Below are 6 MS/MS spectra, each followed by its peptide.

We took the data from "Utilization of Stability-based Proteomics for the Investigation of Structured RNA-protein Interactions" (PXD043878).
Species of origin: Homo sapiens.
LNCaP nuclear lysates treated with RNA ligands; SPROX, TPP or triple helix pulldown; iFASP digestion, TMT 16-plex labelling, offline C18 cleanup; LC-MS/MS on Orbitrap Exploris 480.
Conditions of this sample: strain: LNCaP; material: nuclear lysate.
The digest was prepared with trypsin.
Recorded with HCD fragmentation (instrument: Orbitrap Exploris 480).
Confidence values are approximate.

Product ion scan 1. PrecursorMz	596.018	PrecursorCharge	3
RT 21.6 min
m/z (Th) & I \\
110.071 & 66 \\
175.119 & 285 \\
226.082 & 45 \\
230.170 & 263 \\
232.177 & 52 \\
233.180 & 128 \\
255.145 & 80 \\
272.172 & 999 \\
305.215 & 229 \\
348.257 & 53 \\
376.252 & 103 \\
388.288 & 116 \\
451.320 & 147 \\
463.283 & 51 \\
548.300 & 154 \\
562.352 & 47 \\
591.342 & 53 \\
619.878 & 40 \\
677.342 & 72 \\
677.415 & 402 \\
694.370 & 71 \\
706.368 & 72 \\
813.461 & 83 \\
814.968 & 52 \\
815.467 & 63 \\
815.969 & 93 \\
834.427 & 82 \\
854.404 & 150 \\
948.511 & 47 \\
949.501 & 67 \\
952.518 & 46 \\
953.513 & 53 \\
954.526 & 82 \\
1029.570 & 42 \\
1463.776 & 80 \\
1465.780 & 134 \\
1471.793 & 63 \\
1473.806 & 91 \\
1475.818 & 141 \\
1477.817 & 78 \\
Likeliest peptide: [TMTpro]-AGDEK[TMTpro]PEK[TMTpro], probability 0.99
Chemical formula: C60[13C]21H135N13[15N]6O24 | Calculated mass: 1785.0454 Da
Fragment matches:
ion	m/z
y1	451.320
y3	677.415
y5²⁺	619.878
b1	376.252
b3	548.300
b4	677.342
y2-H2O	562.352
a1	348.257
intact tag	305.215

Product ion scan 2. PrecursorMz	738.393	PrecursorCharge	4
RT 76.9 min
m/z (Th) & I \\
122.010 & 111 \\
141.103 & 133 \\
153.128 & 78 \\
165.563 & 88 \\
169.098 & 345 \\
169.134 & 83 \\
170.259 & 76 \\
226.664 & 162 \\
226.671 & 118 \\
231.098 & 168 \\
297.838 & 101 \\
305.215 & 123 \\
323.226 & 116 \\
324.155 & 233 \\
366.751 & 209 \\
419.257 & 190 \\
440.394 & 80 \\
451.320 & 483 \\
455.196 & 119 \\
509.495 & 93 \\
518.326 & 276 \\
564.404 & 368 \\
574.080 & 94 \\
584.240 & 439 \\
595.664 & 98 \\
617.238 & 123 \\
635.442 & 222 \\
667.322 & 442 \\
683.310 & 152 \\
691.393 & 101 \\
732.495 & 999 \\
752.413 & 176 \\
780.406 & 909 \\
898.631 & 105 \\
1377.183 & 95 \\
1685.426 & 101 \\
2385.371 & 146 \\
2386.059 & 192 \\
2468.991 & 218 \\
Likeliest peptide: [TMTpro]-NVC[Methylthio]LPPEMEVALTEDQVPALK[TMTpro], probability 0.90
Chemical formula: C117[13C]14H218N26[15N]4O39S3 | Calculated mass: 2949.5511 Da
Fragment matches:
ion	m/z
y1	451.320
y2	564.404
y3	635.442
y4	732.495
y4²⁺	366.751
b1	419.257
b2	518.326
b3	667.322
b4	780.406
a4	752.413
PA-CO internal	141.103
PA internal	169.098
TE internal	231.098
PPE internal	324.155
PPEM internal	455.196
PPEME internal	584.240
PPEMEV internal	683.310
intact tag	305.215

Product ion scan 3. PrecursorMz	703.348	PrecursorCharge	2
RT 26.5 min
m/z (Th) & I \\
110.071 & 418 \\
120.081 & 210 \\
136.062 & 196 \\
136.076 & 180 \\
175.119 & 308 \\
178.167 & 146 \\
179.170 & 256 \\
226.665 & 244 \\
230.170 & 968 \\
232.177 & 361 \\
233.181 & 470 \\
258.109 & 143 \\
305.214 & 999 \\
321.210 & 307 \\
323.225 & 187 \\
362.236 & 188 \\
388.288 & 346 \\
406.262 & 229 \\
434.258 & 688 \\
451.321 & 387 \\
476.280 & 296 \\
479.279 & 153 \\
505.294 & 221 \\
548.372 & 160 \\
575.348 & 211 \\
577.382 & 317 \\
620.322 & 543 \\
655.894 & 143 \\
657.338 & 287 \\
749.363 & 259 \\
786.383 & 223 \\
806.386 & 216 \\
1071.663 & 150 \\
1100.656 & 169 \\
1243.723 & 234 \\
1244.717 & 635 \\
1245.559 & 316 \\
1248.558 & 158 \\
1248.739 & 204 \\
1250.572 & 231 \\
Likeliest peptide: [TMTpro]-EADEGC[Methylthio]K[TMTpro], probability 0.99
Chemical formula: C45[13C]14H98N10[15N]4O20S2 | Calculated mass: 1404.6874 Da
Fragment matches:
ion	m/z
y1	451.321
y3	657.338
y4	786.383
b1	434.258
b2	505.294
b3	620.322
b4	749.363
b5	806.386
a1	406.262
intact tag	305.214

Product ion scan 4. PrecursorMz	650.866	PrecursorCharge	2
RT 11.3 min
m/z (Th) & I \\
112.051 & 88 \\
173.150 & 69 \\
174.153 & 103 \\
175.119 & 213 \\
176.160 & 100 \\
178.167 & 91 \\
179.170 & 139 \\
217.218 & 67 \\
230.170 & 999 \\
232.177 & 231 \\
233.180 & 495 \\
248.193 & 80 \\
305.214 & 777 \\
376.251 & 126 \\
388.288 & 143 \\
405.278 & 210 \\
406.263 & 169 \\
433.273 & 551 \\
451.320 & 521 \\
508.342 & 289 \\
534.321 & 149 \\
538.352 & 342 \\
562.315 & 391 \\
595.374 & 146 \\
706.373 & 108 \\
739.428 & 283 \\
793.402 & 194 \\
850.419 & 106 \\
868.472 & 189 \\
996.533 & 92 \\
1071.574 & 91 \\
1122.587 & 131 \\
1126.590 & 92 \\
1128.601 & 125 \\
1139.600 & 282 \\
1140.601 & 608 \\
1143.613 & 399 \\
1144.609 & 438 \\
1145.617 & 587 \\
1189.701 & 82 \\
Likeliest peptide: [TMTpro]-QESGSGK[TMTpro], probability 0.98
Chemical formula: C42[13C]14H95N11[15N]4O19 | Calculated mass: 1299.7280 Da
Fragment matches:
ion	m/z
y1	451.320
y2	508.342
y3	595.374
y5	739.428
y6	868.472
b1	433.273
b2	562.315
b4	706.373
b5	793.402
b6	850.419
a1	405.278
a2	534.321
intact tag	305.214

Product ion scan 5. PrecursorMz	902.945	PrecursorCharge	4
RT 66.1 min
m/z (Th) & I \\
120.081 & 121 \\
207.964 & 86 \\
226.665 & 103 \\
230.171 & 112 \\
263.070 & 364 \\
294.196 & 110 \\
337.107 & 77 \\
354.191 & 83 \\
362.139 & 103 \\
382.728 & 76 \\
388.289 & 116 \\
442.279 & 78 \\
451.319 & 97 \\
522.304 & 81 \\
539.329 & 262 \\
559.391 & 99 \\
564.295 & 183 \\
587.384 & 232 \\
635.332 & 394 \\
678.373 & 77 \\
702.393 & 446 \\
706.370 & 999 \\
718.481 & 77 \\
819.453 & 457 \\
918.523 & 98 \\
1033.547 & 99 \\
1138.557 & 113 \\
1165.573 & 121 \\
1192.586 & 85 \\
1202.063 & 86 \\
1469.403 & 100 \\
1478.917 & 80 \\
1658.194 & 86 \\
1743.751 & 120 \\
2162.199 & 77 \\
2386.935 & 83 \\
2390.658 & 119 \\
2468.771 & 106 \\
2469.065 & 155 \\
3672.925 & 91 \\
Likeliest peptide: [TMTpro]-SGDAAIVDM[Oxidation]VPGK[TMTpro]PMC[Methylthio]VESFSDYPPLGR, probability 0.90
Chemical formula: C145[13C]14H252N34[15N]4O48S4 | Calculated mass: 3607.7680 Da
Fragment matches:
ion	m/z
y4	442.279
y5	539.329
y6	702.393
y10	1138.557
y15	1743.751
y18²⁺	1165.573
b3	564.295
b4	635.332
b5	706.370
b6	819.453
b7	918.523
b8	1033.547
y5-NH3	522.304
a5	678.373
DM[Oxidation] internal	263.070
VDM[Oxidation] internal	362.139
PGK[TMTpro] internal	587.384
imm(F)	120.081

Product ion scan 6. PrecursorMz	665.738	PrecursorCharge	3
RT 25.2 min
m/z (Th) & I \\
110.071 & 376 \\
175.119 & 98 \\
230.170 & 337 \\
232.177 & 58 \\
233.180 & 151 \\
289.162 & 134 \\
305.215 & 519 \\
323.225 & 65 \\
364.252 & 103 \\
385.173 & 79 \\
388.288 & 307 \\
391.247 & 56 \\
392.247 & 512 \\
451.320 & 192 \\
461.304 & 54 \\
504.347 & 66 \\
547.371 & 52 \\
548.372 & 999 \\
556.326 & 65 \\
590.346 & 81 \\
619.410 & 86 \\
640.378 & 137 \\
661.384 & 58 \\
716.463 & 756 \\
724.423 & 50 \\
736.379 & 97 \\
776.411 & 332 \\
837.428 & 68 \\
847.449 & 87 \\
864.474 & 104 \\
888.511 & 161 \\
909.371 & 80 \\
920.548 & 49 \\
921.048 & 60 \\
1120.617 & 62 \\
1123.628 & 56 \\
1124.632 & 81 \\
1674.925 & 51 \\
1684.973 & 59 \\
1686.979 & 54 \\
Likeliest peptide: [TMTpro]-SPTADAK[TMTpro]PAPK[TMTpro], probability 0.99
Chemical formula: C71[13C]21H154N16[15N]6O25 | Calculated mass: 1994.1982 Da
Fragment matches:
ion	m/z
y1	451.320
y2	548.372
y3	619.410
y4	716.463
b1	392.247
b3	590.346
b4	661.384
b5	776.411
b6	847.449
b7²⁺	640.378
b9²⁺	724.423
a1	364.252
a2	461.304
PTAD internal	385.173
AK[TMTpro] internal	504.347
PTADAK[TMTpro] internal	888.511
intact tag	305.215